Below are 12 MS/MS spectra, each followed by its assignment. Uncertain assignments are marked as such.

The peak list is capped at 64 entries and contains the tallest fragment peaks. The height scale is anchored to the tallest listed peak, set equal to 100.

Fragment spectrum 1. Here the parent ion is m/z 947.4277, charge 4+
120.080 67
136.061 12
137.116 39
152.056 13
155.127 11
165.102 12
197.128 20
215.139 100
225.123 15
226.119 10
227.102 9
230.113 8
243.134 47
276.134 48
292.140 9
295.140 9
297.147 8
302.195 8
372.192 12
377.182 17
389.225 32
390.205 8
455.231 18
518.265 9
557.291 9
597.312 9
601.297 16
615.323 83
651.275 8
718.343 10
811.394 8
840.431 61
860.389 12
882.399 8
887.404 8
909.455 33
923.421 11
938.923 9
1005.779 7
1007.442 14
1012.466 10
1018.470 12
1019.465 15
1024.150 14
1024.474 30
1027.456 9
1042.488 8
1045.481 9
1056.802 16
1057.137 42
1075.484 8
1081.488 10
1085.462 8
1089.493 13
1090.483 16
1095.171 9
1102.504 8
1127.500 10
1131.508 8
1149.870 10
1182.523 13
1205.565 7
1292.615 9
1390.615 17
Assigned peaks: 155.13 = y1; 302.20 = y2; 389.23 = y3; 615.32 = y5; 372.19 = y6^2+; 840.43 = y7; 1007.44 = y8; 1390.62 = y11; 860.39 = y14^2+; 1042.49 = y17^2+; 1024.47 = y26^3+; 1056.80 = y27^3+; 243.13 = b2; 390.21 = b3; 518.27 = b4; 1090.48 = b28^3+; 137.12 = y1-H2O; 597.31 = y5-H2O; 909.46 = y8-H3PO4; 455.23 = y8-H3PO4^2+; 1205.57 = y10-H3PO4; 1292.62 = y11-H3PO4; 811.39 = y14-H3PO4^2+; 225.12 = b2-H2O; 601.30 = b5-H2O; 215.14 = a2; 226.12 = int. PQ; 227.10 = int. PE; 230.11 = int. QT; 276.13 = int. FQ; 292.14 = int. PGH; 297.15 = int. C(+57.02)K(+8.01); 377.18 = int. FQT; 651.28 = int. PGHTEE; 120.08 = immonium F; 1057.14 = y27^3+ isotope
Best candidate: ELFQTPGHTEESMTDDK(+8.01)ITEVSC(+57.02)K(+8.01)S(+79.97)PQPESFK(+8.01)
Probability: 0.99
Competing matches: nothing close
Chemical formula: C139[13C]18H245N34[15N]6O61PS2
Calculated mass: 3785.6904 Da
Organism: Homo sapiens
Precursor neutral mass: 3785.682 Da
Order taken from the database: E1-L2, G7-D15, D16-I18, T19-V21, S22-K24

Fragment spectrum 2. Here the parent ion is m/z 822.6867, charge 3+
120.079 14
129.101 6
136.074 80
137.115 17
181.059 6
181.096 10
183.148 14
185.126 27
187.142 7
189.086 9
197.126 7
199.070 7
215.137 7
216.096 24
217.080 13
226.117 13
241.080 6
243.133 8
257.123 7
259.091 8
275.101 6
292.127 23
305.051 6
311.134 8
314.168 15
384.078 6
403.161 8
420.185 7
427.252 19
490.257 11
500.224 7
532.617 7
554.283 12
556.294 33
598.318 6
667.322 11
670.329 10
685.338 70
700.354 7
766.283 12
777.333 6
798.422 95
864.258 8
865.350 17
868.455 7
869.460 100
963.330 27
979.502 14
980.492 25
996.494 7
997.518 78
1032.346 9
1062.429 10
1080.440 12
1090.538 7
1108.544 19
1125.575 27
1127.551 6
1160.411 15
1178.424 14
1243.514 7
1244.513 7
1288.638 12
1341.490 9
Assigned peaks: 185.13 = y1; 314.17 = y2; 427.25 = y3; 556.29 = y4; 685.34 = y5; 798.42 = y6; 869.46 = y7; 997.52 = y8; 1125.58 = y9; 1288.64 = y10; 217.08 = b2; 384.08 = b3; 864.26 = b7; 963.33 = b8; 1178.42 = b10; 1341.49 = b11; 667.32 = y5-H2O; 979.50 = y8-H2O; 980.49 = y8-NH3; 490.26 = y8-H2O^2+; 1108.54 = y9-NH3; 554.28 = y9-H2O^2+; 199.07 = b2-H2O; 766.28 = b7-H3PO4; 865.35 = b8-H3PO4; 1032.35 = b9-H2O; 1080.44 = b10-H3PO4; 1160.41 = b10-H2O; 1243.51 = b11-H3PO4; 189.09 = a2; 215.14 = int. LE-CO; 216.10 = int. SQ; 241.08 = int. EE-H2O; 243.13 = int. LE; 257.12 = int. QQ; 259.09 = int. EE; 292.13 = int. QY; 420.19 = int. QYQ; 136.07 = immonium Y; 1244.51 = b11-H3PO4 isotope
Best candidate: SES(+79.97)PDHMVSQYQQALEEIER(+10.01)
Probability: 0.98
Competing matches: nothing close
Chemical formula: C93[13C]6H155N24[15N]4O41PS
Calculated mass: 2465.0446 Da
Organism: Homo sapiens
Precursor neutral mass: 2465.038 Da
Order taken from the database: S1-E2, P4-M7, S9-Q10

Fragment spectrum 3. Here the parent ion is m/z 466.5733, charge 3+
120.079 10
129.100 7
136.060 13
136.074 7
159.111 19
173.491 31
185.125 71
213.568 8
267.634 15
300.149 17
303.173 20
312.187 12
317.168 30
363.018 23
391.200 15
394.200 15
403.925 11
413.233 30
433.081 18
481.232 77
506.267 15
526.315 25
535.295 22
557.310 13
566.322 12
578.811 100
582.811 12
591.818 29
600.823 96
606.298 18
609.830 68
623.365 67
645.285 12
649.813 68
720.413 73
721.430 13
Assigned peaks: 185.13 = y1; 300.15 = y2; 413.23 = y3; 526.32 = y4; 623.37 = y5; 312.19 = y5^2+; 720.41 = y6; 606.30 = y10^2+; 649.81 = y11^2+; 557.31 = y10-H3PO4^2+; 600.82 = y11-H3PO4^2+; 159.11 = a2
Best candidate: VSGR(+10.01)TS(+79.97)PPLLDR(+10.01)
Probability: 0.95
Competing matches: nothing close
Chemical formula: C43[13C]12H97N10[15N]8O21P
Calculated mass: 1396.6979 Da
Organism: Homo sapiens
Precursor neutral mass: 1396.698 Da
Order taken from the database: G3-S6

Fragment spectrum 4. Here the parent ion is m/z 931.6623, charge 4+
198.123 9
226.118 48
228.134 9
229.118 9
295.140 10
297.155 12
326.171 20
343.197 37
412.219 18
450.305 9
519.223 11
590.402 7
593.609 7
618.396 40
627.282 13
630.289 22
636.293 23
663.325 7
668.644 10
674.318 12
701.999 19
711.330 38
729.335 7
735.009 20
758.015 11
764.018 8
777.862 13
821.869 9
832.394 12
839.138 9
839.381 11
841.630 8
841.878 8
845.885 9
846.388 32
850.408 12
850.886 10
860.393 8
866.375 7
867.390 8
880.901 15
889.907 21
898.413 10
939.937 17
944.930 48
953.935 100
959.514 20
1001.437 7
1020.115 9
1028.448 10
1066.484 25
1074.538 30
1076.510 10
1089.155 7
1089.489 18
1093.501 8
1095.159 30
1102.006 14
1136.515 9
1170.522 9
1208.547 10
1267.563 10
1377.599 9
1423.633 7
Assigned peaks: 343.20 = y3; 450.31 = b4; 618.40 = b6; 959.51 = b9; 1074.54 = b10; 663.33 = b13^2+; 777.86 = b15^2+; 846.39 = b16^2+; 889.91 = b17^2+; 593.61 = b17^3+; 953.94 = b18^2+; 636.29 = b18^3+; 668.64 = b19^3+; 1066.48 = b20^2+; 711.33 = b20^3+; 1102.01 = b21^2+; 735.01 = b21^3+; 764.02 = b22^3+; 228.13 = y2-H2O; 229.12 = y2-NH3; 326.17 = y3-NH3; 412.22 = y4-H3PO4; 1208.55 = y11-H3PO4; 1423.63 = y13-H3PO4; 860.39 = y16-H3PO4^2+; 880.90 = b17-H2O^2+; 944.93 = b18-H2O^2+; 1136.52 = b22-H2O^2+; 590.40 = a6; 198.12 = int. QP-CO; 226.12 = int. QP; 297.16 = int. PQA
Best candidate: R(+10.01)LLGPAPEDDGGHNDHSQPQASQDQDSHTLS(+79.97)PQV
Probability: 0.60
Competing matches: R(+10.01)LLGPAPEDDGGHNDHSQPQASQDQDS(+79.97)HTLSPQV - 0.25; R(+10.01)LLGPAPEDDGGHNDHSQPQASQDQDSHT(+79.97)LSPQV - 0.05
The peaks do not settle the modification site.
Organism: Homo sapiens
Precursor neutral mass: 3722.620 Da

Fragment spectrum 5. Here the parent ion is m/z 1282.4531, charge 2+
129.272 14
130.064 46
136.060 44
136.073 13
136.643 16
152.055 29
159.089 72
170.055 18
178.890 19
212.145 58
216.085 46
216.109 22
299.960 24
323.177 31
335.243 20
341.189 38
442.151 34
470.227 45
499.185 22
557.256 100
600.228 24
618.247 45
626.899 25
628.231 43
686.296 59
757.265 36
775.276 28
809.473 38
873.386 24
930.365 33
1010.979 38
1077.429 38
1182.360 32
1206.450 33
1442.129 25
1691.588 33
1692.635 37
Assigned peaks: 212.15 = y2; 341.19 = y3; 470.23 = y4; 557.26 = y5; 686.30 = y6; 930.37 = y8; 1077.43 = y9; 775.28 = b7; 323.18 = y3-H2O; 442.15 = b5-H2O; 628.23 = b6-H2O; 757.27 = b7-H2O; 159.09 = immonium W
Best candidate: TEDGGWEWS(+79.97)DDEFDEESEEGK(+8.01)
Probability: 0.75
Competing matches: T(+79.97)EDGGWEWSDDEFDEESEEGK(+8.01) - 0.15
The peaks do not settle the modification site.
Organism: Homo sapiens
Precursor neutral mass: 2562.892 Da

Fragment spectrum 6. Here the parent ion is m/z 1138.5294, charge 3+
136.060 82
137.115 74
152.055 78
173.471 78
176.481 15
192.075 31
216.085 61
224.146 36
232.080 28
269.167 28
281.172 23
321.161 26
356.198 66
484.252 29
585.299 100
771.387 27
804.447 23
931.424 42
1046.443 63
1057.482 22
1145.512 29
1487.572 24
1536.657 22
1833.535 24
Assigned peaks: -
Best candidate: none found
Precursor neutral mass: 3412.566 Da

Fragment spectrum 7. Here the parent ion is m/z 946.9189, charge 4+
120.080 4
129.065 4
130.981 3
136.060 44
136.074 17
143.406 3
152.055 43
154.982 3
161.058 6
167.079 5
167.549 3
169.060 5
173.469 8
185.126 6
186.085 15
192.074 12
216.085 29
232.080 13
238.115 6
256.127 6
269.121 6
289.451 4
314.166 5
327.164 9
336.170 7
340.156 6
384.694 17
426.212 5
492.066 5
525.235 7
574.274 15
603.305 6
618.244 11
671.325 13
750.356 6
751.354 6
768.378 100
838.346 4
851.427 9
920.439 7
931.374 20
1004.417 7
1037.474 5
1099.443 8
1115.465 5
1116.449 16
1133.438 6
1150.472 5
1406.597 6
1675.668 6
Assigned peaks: -
Best candidate: no reliable match
Precursor neutral mass: 3783.646 Da

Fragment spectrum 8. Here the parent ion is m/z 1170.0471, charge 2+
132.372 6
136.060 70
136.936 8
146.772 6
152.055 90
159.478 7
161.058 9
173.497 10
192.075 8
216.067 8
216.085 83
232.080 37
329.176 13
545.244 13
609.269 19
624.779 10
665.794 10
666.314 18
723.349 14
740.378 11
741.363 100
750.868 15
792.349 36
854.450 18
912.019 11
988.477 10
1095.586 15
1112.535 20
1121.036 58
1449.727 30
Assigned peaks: -
Best candidate: unassigned
Precursor neutral mass: 2338.080 Da

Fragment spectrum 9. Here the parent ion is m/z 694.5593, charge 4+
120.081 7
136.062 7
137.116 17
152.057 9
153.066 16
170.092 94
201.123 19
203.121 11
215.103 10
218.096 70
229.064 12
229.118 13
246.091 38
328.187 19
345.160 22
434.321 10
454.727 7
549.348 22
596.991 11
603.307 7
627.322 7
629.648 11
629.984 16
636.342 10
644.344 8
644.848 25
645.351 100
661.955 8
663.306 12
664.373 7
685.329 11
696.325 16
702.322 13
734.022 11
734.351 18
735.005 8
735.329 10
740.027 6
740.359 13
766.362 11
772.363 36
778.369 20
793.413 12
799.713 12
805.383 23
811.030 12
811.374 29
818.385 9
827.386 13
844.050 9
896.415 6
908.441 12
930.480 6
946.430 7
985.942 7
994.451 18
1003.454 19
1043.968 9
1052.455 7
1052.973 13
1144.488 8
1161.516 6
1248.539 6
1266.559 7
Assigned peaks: 434.32 = y3; 549.35 = y4; 664.37 = y5; 793.41 = y6; 908.44 = y7; 454.73 = y7^2+; 1052.46 = y17^2+; 735.01 = y18^3+; 811.03 = y20^3+; 844.05 = y21^3+; 246.09 = b2; 345.16 = b3; 137.12 = y1-H2O; 1266.56 = y11-H3PO4; 702.32 = y12-H3PO4^2+; 827.39 = y14-H3PO4^2+; 946.43 = y16-H3PO4^2+; 1003.45 = y17-H3PO4^2+; 1052.97 = y18-H3PO4^2+; 229.06 = b2-NH3; 218.10 = a2; 328.19 = int. VDL; 735.33 = y18^3+ isotope; 811.37 = y20^3+ isotope
Best candidate: NMVDLVNTHHLHS(+79.97)SSDDEDDR(+10.01)LK(+8.01)
Probability: 0.35
Competing matches: NMVDLVNTHHLHSS(+79.97)SDDEDDR(+10.01)LK(+8.01) - 0.35; NMVDLVNTHHLHSSS(+79.97)DDEDDR(+10.01)LK(+8.01) - 0.25
The peaks do not settle the modification site.
Organism: Homo sapiens
Precursor neutral mass: 2774.208 Da

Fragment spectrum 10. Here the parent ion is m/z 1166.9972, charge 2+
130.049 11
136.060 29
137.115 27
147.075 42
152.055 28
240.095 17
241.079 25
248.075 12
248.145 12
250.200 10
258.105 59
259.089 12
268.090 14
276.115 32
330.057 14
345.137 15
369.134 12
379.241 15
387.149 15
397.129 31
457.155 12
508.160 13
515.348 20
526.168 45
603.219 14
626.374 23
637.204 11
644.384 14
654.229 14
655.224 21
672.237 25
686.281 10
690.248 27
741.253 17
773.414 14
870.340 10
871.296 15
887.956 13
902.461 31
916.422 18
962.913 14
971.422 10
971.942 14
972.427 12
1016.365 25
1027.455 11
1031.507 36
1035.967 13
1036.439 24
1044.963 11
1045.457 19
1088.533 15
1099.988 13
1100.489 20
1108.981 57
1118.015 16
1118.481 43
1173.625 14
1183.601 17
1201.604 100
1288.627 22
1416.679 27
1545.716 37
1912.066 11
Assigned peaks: 147.08 = y1; 276.12 = y2; 250.20 = b2; 379.24 = b3; 515.35 = b4; 644.38 = b5; 773.41 = b6; 902.46 = b7; 1031.51 = b8; 1088.53 = b9; 1201.60 = b10; 1288.63 = b11; 1416.68 = b12; 1545.72 = b13; 130.05 = y1-NH3; 258.11 = y2-H2O; 259.09 = y2-NH3; 387.15 = y3-H2O; 603.22 = y5-H3PO4; 690.25 = y6-H3PO4; 626.37 = b5-H2O; 1183.60 = b10-H2O; 1044.96 = b18-H3PO4^2+; 1173.63 = a10; 1118.02 = precursor-H3PO4^2+; 345.14 = int. SQE; 1045.46 = b18-H3PO4^2+ isotope
Best candidate: K(+8.01)LEK(+8.01)EEEEGISQESS(+79.97)EEEQ
Probability: 0.75
Competing matches: K(+8.01)LEK(+8.01)EEEEGISQES(+79.97)SEEEQ - 0.25
The peaks do not settle the modification site.
Organism: Homo sapiens
Precursor neutral mass: 2331.980 Da

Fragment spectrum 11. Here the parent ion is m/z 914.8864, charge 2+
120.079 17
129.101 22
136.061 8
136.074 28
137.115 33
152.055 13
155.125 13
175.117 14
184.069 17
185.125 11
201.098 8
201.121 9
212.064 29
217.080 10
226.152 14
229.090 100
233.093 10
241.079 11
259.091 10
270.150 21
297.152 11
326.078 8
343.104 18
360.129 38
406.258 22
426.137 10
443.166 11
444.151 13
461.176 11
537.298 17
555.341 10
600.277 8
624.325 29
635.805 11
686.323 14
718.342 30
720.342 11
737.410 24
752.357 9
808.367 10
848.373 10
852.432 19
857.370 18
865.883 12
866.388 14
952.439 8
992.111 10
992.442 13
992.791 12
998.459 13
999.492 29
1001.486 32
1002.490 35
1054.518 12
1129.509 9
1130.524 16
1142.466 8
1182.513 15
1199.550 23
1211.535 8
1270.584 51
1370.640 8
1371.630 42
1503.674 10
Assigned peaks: 155.13 = y1; 270.15 = y2; 406.26 = y3; 537.30 = y4; 624.33 = y5; 737.41 = y6; 852.43 = y7; 229.09 = b2; 360.13 = b3; 461.18 = b4; 137.12 = y1-H2O; 635.81 = y11-H3PO4^2+; 686.32 = y12-H3PO4^2+; 212.06 = b2-NH3; 343.10 = b3-NH3; 443.17 = b4-H2O; 444.15 = b4-NH3; 201.10 = a2; 865.88 = precursor-H3PO4^2+; 201.12 = int. LS; 233.09 = int. MT; 120.08 = immonium F; 866.39 = precursor-H3PO4^2+ isotope
Best candidate: NNMTAS(+79.97)MFDLSMK(+8.01)DK(+8.01)
Probability: 0.99
Competing matches: nothing close
Chemical formula: C59[13C]12H118N15[15N]4O28PS3
Calculated mass: 1827.7577 Da
Precursor neutral mass: 1827.758 Da
Order taken from the database: A5-F8

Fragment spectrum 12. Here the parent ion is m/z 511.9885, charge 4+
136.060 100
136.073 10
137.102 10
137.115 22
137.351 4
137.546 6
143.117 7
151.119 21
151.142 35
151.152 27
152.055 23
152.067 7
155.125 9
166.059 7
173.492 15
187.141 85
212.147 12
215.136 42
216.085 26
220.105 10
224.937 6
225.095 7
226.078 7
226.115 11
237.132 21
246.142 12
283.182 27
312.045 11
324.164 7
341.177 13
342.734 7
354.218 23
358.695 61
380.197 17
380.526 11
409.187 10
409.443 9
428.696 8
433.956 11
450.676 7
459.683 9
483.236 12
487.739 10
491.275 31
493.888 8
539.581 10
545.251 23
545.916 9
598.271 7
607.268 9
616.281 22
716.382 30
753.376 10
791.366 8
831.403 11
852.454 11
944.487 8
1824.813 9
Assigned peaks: 155.13 = y1; 212.15 = y2; 283.18 = y3; 354.22 = y4; 491.28 = y5; 246.14 = y5^2+; 716.38 = y7; 358.70 = y7^2+; 831.40 = y8; 944.49 = y9; 380.20 = y11^3+; 215.14 = b2; 137.12 = y1-H2O; 616.28 = b12-H3PO4^2+; 187.14 = a2; 324.16 = int. VHS; 380.53 = y11^3+ isotope
Best candidate: TLVHSSS(+79.97)DGHIDPQHAAGK(+8.01)
Probability: 0.35
Competing matches: TLVHSS(+79.97)SDGHIDPQHAAGK(+8.01) - 0.35; TLVHS(+79.97)SSDGHIDPQHAAGK(+8.01) - 0.30
The peaks do not settle the modification site.
Organism: Homo sapiens
Precursor neutral mass: 2043.925 Da

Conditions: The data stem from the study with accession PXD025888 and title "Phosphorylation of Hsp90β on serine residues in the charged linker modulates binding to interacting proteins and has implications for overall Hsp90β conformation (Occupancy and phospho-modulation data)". The sample is from Homo sapiens. The spectra were recorded on Orbitrap Fusion.